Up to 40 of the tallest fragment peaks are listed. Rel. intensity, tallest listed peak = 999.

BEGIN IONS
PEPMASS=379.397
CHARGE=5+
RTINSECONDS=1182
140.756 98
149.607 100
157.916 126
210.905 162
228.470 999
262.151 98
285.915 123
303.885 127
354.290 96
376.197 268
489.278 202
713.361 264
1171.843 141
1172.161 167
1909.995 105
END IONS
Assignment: INSHHLHNNISHINSR, good
Modified residues: none | Molecular formula: C79H125N31O24 | Intensity explained: 27% | Bond coverage: 4 of 15 | Protein: Integrator complex subunit 6-like (INTS6L, Q5JSJ4) | Residues: 843-858 | Residues the ladder does not order: I1-I10, S11-H12, S15-R16
Assigned peaks:
y2	262.151
y3	376.197
y4	489.278
y6	713.361

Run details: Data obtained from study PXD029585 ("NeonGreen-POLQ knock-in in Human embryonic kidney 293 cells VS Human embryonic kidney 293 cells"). Organism of origin: Homo sapiens. Conditions of this sample: strain: HEK-293T; material: nuclear extract; extract: mNeonGreen-Trap immunoprecipitation. Proteins were proteolysed with trypsin. Run on Orbitrap Exploris 480, fragmented with HCD.